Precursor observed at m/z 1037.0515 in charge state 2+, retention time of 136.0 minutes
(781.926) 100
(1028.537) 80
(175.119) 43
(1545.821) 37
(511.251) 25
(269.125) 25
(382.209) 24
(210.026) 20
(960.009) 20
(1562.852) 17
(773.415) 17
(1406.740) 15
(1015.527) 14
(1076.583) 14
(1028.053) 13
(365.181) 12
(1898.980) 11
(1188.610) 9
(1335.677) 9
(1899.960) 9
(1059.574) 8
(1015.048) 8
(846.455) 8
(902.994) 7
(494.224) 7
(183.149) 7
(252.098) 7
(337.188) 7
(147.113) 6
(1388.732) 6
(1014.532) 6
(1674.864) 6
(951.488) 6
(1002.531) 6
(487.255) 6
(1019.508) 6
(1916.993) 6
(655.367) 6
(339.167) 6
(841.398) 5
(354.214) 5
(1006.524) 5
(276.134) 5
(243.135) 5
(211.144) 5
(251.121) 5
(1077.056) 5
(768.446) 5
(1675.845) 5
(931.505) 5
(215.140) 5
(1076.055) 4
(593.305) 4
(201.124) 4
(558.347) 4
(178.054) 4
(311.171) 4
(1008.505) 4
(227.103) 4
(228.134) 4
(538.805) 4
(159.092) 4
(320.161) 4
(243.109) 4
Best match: [Delta:H(2)C(2)]-QNLEPLFEQYINNLRR - 35%; alternatively something unlisted - 65%
Interpreted peaks: {"y1": 175.119, "internal PL-CO": 183.149, "internal PL": 211.144, "internal LE-CO": 215.140, "internal EP": 227.103, "internal NL": 228.134, "internal LE": 243.135, "b2-NH3": 252.098, "b2": 269.125, "a3": 354.214, "b3-NH3": 365.181, "b3": 382.209, "internal EPLF": 487.255, "b4-NH3": 494.224, "b4": 511.251, "y8++": 538.805, "y4": 558.347, "y5-NH3": 655.367, "y6-NH3": 768.446, "y12-NH3++": 773.415, "y12++": 781.926, "y13++": 846.455, "y14++": 902.994, "y7-NH3": 931.505, "y15-NH3++": 951.488, "y15++": 960.009, "prec-H2O++": 1028.053, "prec-NH3++": 1028.537, "y8-NH3": 1059.574, "y8": 1076.583, "y9-NH3": 1188.610, "y10-NH3": 1335.677, "y12-NH3": 1545.821, "y12": 1562.852, "y13-NH3": 1674.864, "b15": 1898.980}

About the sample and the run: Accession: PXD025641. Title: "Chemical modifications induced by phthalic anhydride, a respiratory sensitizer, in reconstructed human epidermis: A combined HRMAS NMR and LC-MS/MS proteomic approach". The sample analysed here came from Homo sapiens. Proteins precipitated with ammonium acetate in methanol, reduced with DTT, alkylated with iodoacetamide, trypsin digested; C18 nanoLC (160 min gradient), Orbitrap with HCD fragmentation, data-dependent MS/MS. Experimental condition: material: reconstructed human epidermis. The enzyme used for digestion was trypsin. Acquisition instrument: Q Exactive HF.